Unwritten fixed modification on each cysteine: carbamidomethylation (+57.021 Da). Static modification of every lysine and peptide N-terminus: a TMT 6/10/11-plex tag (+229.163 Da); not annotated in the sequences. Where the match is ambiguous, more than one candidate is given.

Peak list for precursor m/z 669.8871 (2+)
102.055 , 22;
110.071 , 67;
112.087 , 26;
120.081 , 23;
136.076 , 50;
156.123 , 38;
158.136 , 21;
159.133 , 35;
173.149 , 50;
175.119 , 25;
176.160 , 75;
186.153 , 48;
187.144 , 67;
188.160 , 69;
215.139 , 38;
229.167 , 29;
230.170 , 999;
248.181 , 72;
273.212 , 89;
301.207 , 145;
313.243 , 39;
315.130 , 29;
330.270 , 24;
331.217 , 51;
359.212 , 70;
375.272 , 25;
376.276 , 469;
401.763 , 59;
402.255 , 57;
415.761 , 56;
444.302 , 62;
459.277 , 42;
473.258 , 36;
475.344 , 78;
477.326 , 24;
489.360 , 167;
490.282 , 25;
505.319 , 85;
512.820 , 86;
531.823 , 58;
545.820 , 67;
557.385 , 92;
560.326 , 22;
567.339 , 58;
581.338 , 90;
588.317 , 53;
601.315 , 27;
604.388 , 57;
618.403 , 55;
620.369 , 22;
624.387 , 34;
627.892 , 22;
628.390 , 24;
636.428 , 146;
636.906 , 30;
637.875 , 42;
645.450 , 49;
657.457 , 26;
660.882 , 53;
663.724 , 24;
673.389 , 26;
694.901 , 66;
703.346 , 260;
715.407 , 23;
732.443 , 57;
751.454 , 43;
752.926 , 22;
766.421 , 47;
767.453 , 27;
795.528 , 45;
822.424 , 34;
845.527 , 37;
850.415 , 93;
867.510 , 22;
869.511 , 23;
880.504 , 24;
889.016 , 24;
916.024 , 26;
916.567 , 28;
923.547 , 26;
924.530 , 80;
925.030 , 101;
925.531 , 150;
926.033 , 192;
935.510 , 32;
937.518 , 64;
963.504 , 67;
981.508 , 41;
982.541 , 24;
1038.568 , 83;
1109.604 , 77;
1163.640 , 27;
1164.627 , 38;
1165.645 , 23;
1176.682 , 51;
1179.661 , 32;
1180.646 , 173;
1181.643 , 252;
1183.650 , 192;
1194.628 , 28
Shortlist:
* ATGEDFLK | near certain, 99%
Theoretical neutral mass: 1337.7597 Da
Precursor error: -0.0 ppm
Matched intensity: 41%
Bond coverage: 7 of 7
Measured neutral mass: 1337.760 Da
Residues whose order the peaks leave open: none
Fragment annotation:
mz,ion
376.276,y1
489.360,y2
636.428,y3
751.454,y4
880.504,y5
937.518,y6
1038.568,y7
301.207,b1
402.255,b2
459.277,b3
588.317,b4
703.346,b5
850.415,b6
963.504,b7
273.212,a1
560.326,a4
822.424,a6
935.510,a7
660.882,precursor-H2O^2
102.055,imm E
120.081,imm F
230.170,whole tag

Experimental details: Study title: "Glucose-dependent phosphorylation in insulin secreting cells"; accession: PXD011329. Taxon: Rattus norvegicus. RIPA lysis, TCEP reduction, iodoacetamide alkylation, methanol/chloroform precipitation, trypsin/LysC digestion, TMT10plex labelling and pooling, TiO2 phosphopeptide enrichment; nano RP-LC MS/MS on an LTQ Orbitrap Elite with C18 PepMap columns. Enzymatic digestion was performed using trypsin. What were the spectra measured on? LTQ Orbitrap Elite.